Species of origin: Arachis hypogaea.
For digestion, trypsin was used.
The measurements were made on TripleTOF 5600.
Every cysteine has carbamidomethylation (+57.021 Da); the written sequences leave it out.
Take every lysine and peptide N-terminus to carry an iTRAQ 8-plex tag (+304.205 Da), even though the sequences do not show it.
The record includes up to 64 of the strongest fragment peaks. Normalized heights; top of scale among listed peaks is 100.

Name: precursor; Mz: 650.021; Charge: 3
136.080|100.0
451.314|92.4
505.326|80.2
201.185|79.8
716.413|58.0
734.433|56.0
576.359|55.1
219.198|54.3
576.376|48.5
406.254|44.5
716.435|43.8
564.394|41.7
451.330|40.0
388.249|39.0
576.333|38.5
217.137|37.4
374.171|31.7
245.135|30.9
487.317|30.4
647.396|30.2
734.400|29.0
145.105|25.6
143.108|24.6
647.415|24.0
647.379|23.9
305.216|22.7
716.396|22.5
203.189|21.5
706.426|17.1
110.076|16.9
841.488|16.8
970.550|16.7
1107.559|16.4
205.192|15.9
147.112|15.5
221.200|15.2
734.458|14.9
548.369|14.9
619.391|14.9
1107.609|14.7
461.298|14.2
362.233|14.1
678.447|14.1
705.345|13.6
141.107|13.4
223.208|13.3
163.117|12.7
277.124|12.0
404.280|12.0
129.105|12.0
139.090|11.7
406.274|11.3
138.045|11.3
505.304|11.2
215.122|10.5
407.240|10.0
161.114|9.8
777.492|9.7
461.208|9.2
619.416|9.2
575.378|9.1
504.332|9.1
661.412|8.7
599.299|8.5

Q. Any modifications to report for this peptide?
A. No, nothing to report.

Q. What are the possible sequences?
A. TVAASPFEYNLK
Confidence in the match: confident, 99%
Also possible: n/a

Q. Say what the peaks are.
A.
  451.314 y1+
  564.394 y2+
  678.447 y3+
  841.488 y4+
  970.550 y5+
  406.254 b1+
  505.326 b2+
  576.359 b3+
  647.396 b4+
  734.433 b5+
  1107.609 b8+
  661.412 y3-NH3+
  487.317 b2-H2O+
  716.435 b5-H2O+
  548.369 a3+
  374.171 PFE internal

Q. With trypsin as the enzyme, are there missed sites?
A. No site was missed.

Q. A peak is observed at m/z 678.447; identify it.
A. m/z 678.447 is identified as y3+, representing the last 3 residues (NLK), charge 1+.

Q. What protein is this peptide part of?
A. La protein (Ahy_B10g104983, A0A444X700), residues 117 to 128.